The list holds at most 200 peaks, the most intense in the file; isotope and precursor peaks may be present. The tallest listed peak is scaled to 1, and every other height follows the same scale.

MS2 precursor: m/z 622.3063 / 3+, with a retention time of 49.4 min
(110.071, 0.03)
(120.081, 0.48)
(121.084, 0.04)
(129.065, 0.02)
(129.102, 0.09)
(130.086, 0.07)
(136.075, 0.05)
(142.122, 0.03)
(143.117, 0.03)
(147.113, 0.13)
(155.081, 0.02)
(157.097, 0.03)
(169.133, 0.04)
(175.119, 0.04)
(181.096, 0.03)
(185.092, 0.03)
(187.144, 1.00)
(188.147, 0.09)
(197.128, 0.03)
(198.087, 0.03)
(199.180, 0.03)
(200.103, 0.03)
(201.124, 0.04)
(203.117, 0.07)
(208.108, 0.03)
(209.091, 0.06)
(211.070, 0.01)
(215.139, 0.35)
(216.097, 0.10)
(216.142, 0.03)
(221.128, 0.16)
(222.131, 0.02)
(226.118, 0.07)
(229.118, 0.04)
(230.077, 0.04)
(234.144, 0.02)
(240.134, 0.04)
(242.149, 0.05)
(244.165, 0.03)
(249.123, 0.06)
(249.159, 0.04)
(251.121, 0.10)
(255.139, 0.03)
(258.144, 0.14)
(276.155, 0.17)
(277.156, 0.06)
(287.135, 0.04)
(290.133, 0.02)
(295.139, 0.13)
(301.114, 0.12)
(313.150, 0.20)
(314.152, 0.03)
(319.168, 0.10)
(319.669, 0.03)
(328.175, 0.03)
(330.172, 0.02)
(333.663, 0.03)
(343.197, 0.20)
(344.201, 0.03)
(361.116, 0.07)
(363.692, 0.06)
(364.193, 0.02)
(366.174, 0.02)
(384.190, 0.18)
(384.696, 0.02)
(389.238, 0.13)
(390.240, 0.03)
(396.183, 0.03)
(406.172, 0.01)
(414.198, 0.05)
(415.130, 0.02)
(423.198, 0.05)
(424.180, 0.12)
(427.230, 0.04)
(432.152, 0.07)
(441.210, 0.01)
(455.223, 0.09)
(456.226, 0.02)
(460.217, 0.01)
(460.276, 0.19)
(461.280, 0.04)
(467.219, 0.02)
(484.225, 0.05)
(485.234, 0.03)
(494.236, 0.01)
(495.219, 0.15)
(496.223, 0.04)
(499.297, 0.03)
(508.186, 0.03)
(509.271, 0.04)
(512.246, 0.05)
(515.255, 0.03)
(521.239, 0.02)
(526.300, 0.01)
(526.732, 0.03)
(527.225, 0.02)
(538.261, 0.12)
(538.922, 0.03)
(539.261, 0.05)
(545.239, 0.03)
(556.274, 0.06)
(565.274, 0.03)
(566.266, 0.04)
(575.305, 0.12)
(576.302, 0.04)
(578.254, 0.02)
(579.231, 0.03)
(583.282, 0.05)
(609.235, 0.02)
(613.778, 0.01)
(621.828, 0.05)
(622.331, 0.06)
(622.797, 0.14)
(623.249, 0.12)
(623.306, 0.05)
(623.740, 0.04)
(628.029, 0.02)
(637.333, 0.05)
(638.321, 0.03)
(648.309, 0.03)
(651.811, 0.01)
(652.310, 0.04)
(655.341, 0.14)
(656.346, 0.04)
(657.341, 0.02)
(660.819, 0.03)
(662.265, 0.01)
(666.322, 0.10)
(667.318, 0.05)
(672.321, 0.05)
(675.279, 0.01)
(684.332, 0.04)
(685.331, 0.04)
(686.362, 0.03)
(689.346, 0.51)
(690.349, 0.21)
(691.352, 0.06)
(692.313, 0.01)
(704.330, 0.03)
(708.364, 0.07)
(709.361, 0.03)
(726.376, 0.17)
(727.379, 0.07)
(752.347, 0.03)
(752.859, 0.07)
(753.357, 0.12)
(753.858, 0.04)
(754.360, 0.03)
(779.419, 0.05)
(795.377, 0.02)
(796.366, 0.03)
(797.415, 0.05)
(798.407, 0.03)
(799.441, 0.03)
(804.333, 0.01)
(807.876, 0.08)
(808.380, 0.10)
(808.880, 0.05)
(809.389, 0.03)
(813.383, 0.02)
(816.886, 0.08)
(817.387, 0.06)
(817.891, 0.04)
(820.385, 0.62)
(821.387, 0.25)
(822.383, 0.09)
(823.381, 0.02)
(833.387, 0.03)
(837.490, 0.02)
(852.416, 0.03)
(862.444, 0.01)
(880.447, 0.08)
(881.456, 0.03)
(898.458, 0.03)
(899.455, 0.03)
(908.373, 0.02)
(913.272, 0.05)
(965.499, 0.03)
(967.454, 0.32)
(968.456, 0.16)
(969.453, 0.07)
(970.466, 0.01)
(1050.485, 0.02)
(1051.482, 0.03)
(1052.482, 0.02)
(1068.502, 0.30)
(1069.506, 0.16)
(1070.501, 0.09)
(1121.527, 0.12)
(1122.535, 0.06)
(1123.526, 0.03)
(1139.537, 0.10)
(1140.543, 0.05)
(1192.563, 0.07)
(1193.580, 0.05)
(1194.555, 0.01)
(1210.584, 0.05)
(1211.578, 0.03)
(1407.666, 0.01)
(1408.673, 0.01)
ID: TIQPSQAATFMNDAIEK
Chance of being right: 99%
Close rivals: none
Mods: none
Explained intensity: 71%
Organism: Homo sapiens
Residues whose order the peaks leave open: T1-I2, P4-Q6
Assigned peaks:
Imm-F 120.081
Imm-F M+1 121.084
y1-H2O 129.102
y1-NH3 130.086
y1 147.113
internal-PS-CO 157.097
internal-PS 185.092
a2 187.144
a2 M+1 188.147
b2-H2O 197.128
internal-SQ-H2O 198.087
internal-QA 200.103
b2 215.139
internal-SQ 216.097
b2 M+1 216.142
internal-TF-CO 221.128
internal-TF-CO M+1 222.131
internal-QP 226.118
internal-ND 230.077
internal-IQ 242.149
internal-TF 249.123
y2-H2O 258.144
y2 276.155
y2 M+1 277.156
internal-SQA 287.135
internal-QPS-H2O 295.139
internal-NDA 301.114
internal-QPS 313.150
internal-QPS M+1 314.152
b3 343.197
b3 M+1 344.201
internal-MND 361.116
internal-PSQA 384.190
y3 389.238
y3 M+1 390.240
internal-NDAI 414.198
internal-MNDA 432.152
internal-QPSQ 441.210
internal-PSQAA 455.223
internal-PSQAA M+1 456.226
y4 460.276
y4 M+1 461.280
y8 2+ 484.225
internal-FMND 508.186
b5-H2O 509.271
internal-PSQAAT 556.274
y5 575.305
b6-H2O 637.333
b6 655.341
b6 M+1 656.346
y12-H2O 2+ 660.819
y6-NH3 672.321
y6 689.346
y6 M+1 690.349
y6 M+2 691.352
y13-H2O 2+ 704.330
b7-H2O 708.364
b7-H2O M+1 709.361
b7 726.376
b7 M+1 727.379
y14-H2O 2+ 752.859
y14-H2O 2+ M+1 753.357
y14-H2O 2+ M+2 753.858
y14-H2O 2+ M+3 754.360
b8 797.415
y15-H2O 2+ 816.886
y15-H2O 2+ M+1 817.387
y15-H2O 2+ M+2 817.891
y7 820.385
y7 M+1 821.387
y7 M+2 822.383
y7 M+3 823.381
b9-H2O 880.447
b9-H2O M+1 881.456
b9 898.458
b9 M+1 899.455
y8 967.454
y8 M+1 968.456
y8 M+2 969.453
y9-H2O 1050.485
y9-NH3 1051.482
y9-NH3 M+1 1052.482
y9 1068.502
y9 M+1 1069.506
y9 M+2 1070.501
y10-H2O 1121.527
y10-H2O M+1 1122.535
y10 1139.537
y10 M+1 1140.543
y11-H2O 1192.563
y11 1210.584
y11 M+1 1211.578
y13-H2O 1407.666
y13-H2O M+1 1408.673

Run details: In terms of species, the sample is from Homo sapiens. Fragment ions were generated by HCD.